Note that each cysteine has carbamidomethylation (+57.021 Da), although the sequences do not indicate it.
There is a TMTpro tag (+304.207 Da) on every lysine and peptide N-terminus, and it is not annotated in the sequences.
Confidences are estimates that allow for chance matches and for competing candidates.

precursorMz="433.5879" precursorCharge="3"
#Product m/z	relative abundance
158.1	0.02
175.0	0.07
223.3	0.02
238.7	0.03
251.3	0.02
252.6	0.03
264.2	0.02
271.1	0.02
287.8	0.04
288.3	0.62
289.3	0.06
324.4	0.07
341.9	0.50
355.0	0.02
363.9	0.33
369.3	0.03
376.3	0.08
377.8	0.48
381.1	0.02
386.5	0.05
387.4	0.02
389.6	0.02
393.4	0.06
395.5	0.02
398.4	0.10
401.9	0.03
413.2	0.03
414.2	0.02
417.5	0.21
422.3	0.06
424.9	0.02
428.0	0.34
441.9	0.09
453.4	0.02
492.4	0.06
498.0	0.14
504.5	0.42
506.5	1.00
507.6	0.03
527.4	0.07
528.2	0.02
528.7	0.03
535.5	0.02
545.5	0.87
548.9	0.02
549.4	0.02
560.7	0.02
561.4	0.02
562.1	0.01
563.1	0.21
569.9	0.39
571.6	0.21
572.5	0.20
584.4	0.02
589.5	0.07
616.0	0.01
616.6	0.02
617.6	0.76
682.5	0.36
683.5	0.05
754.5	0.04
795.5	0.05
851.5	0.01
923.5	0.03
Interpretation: AQLHQELR [high]
Modified residues: only the fixed ones
Molecular formula: C50[13C]7H96N16[15N]2O16
Precursor error: -0.7 ppm
Share of listed intensity explained: 72%
Bond coverage: 7 of 7
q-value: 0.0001
Precursor neutral mass: 1297.742 Da
Peaks accounted for: 506.5 b6++, 545.5 y4, 617.6 b3, 288.3 y2, 341.9 y5++, 377.8 b4++, 504.5 b2, 682.5 y5, 428.0 precursor-H2O+++, 417.5 y3, 563.1 b7++, 398.4 y6++, 441.9 b5++, 376.3 b1, 589.5 a3, 683.5 y5 M+1, 795.5 y6, 754.5 b4, 923.5 y7

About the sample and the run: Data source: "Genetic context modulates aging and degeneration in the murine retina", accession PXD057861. Sample species: Mus musculus. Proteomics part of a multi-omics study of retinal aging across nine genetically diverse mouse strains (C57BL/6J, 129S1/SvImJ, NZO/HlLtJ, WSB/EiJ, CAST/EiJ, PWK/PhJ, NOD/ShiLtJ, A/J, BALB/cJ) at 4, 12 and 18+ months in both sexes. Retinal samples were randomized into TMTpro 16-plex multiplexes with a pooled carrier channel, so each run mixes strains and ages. For digestion, trypsin was used. The peptide ions were fragmented by CID; the mass spectrometer was Orbitrap Eclipse. Fragments were measured at unit resolution, so match them within 0.5 m/z.